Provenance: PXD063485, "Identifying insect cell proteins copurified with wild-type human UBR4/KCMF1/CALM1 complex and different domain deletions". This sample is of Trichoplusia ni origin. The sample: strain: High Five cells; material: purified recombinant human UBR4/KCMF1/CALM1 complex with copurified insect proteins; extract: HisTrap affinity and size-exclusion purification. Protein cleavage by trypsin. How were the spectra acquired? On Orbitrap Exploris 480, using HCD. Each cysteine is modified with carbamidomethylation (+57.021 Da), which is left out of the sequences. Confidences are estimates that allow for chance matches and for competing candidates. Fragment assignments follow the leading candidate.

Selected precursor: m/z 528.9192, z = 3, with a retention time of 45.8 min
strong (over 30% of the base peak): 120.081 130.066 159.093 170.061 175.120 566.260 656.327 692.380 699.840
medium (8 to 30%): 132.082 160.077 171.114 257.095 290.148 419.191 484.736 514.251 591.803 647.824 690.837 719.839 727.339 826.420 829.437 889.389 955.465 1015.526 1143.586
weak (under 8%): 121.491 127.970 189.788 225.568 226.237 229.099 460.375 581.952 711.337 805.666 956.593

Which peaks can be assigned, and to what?
699.84 = y11 2+, 159.09 = imm. W, 120.08 = imm. F, 175.12 = y1, 656.33 = y10 2+, 566.26 = y4, 591.80 = y9 2+, 290.15 = y2, 419.19 = y3, 889.39 = b7-NH3, 826.42 = y6, 690.84 = y11-H2O 2+, 955.47 = y7

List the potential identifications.
WSEAREFLFEDR
Conf.: near certain

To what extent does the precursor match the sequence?
A theoretical m/z of 528.9196 puts the error at -0.7 ppm.

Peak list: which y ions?
y1, y2, y3, y4, y6, y7, y9, y10 and y11.

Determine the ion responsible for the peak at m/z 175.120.
The m/z 175.120 peak is y1, meaning the last residue (R), charge 1+.

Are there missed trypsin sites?
1, namely after R5.